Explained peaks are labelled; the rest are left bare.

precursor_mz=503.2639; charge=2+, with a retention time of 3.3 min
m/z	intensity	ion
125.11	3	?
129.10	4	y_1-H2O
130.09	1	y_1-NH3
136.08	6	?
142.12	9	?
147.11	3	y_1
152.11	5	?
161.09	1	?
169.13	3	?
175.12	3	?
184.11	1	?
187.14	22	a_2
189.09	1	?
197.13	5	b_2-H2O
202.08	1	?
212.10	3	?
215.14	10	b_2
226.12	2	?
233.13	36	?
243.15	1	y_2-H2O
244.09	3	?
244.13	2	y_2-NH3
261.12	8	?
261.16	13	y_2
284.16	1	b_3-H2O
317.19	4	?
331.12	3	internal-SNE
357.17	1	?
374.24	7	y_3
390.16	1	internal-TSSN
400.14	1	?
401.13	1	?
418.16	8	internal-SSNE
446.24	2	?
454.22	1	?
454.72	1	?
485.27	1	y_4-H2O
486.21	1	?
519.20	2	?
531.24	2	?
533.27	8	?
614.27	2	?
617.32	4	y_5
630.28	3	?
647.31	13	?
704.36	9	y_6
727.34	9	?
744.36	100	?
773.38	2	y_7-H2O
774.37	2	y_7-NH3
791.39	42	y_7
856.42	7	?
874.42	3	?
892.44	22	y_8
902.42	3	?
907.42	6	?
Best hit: LTSSNEINK
Est. probability: 0.99
Modified residues: none | Chemical formula: C41H72N12O17 | Theoretical neutral mass: 1004.5138 Da | Backbone bonds with an ion: 7 of 8 | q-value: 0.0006 | Neutral mass: 1004.513 Da | Order not shown by the fragments: N5-E6

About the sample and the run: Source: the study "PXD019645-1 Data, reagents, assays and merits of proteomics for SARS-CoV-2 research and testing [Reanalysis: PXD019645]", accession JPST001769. Proteins were subjected to digestion with trypsin. Spectra were acquired on Orbitrap Fusion Lumos.